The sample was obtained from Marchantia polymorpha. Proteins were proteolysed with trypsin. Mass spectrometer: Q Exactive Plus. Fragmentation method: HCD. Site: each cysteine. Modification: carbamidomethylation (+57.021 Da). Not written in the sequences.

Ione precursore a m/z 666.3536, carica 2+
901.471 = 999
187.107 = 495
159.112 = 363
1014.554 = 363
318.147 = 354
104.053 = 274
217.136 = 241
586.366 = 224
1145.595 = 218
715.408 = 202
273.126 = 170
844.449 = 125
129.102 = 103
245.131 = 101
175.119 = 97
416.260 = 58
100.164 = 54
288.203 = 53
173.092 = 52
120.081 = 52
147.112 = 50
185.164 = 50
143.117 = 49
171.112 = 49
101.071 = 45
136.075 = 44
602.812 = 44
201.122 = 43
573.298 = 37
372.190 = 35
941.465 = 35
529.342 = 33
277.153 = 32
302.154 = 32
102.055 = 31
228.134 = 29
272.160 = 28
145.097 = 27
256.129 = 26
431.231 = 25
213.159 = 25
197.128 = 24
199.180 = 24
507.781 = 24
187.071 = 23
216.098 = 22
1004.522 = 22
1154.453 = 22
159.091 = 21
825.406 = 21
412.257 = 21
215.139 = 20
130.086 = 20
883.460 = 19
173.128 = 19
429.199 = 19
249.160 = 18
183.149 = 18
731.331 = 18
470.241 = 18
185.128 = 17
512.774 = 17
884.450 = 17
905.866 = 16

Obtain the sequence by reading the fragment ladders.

The precursor, m/z 666.3536 with charge state 2+, has neutral mass 1330.693 Da.

y series, C-terminal residue first, counted from water plus a proton (19.018):
y1 175.119: +156.101 = R
y2 288.203: +113.084 = L/I
y3 416.260: +128.057 = Q
y4 529.342: +113.082 = L/I
y5 586.366: +57.024 = G
y6 715.408: +129.042 = E
y7 844.449: +129.041 = E
y8 901.471: +57.022 = G
y9 1014.554: +113.083 = L/I
y10 1145.595: +131.041 = M
Last y ion to whole peptide (MH+): 186.10 = perhaps S + V (order unknown)

For the b series, read from the N-terminus and start from a proton (1.007):
b2 187.107: +186.100 = perhaps S + V (order unknown)
b3 318.147: +131.040 = M
b4 431.231: +113.084 = L/I

Together the steps give <gap 186.100>MLGEEGLQLR, with each open stretch written as its mass. Any L could be I.

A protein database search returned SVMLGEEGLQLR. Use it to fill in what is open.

The gap of 186.100 is SV, calculated 186.100.
Calculated mass 1330.691 Da; observed 1330.693 Da.

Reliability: 0.99
Matched peaks: {"imm Q": 101.071, "imm E": 102.055, "imm M": 104.053, "internal LG-CO": 143.117, "a2": 159.112, "internal LG": 171.112, "y1": 175.119, "internal GE": 187.071, "b2": 187.107, "internal ML-CO": 217.136, "internal ML": 245.131, "y2": 288.203, "internal MLG": 302.154, "b3": 318.147, "internal GLQL": 412.257, "y3": 416.260, "internal LGEE": 429.199, "b4": 431.231, "b5-H2O": 470.241, "y9 2+": 507.781, "y4": 529.342, "y10 2+": 573.298, "y5": 586.366, "y6": 715.408, "y7": 844.449, "y8-H2O": 883.460, "y8-NH3": 884.450, "y8": 901.471, "y9": 1014.554, "y10": 1145.595}